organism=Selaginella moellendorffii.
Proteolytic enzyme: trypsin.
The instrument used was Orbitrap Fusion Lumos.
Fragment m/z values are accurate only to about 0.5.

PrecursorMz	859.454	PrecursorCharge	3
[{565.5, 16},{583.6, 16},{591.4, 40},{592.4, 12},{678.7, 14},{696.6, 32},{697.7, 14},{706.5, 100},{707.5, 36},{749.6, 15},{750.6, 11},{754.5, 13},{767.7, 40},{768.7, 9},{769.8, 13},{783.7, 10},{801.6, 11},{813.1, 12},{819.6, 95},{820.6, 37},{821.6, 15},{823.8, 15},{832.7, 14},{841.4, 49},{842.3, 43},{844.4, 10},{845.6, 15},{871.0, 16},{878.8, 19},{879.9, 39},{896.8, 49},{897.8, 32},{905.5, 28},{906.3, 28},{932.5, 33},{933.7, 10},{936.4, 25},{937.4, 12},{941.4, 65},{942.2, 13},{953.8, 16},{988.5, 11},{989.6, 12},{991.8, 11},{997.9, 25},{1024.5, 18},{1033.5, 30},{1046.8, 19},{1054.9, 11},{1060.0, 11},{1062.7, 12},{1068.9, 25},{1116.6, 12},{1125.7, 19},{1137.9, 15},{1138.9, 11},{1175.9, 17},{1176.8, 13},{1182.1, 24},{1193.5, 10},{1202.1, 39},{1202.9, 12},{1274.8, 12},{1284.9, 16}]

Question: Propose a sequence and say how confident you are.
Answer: TLLLAALAEGTTFVENLLDSDDVR (99%)

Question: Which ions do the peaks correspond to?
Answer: {"591.4": "y5", "706.5": "y6 +D", "819.6": "y7 +L", "932.5": "y8 +L", "1274.8": "y11 +VEN", "841.4": "y15 2+", "905.5": "y16 2+ +E", "941.4": "y17 2+ +A", "997.9": "y18 2+ +L", "1068.9": "y20 2+ +AA", "1182.1": "y22 2+ +LL", "583.6": "b6", "696.6": "b7 +L", "767.7": "b8 +A", "896.8": "b9 +E", "953.8": "b10 +G", "1054.9": "b11 +T", "879.9": "b17 2+", "936.4": "b18 2+ +L", "1202.1": "b23 2+", "565.5": "b6-H2O", "1284.9": "b13-H2O", "592.4": "y5 iso1", "697.7": "b7 iso1", "707.5": "y6 iso1", "768.7": "b8 iso1", "820.6": "y7 iso1", "897.8": "b9 iso1"}

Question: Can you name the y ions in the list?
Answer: y5, y6, y7, y8, y11, y15, y16, y17, y18, y20 and y22.

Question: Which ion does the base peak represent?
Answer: The signal at m/z 706.5 is annotated y6: the last 6 residues (DSDDVR), charge 1+.

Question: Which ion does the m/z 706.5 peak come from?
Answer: m/z 706.5 is assigned as y6, that is, the last 6 residues (DSDDVR), charge 1+.

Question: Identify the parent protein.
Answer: 3-phosphoshikimate 1-carboxyvinyltransferase (SELMODRAFT_162776, D8TBU1), residues 38 to 61 (not unique: other genes encoding it, 1).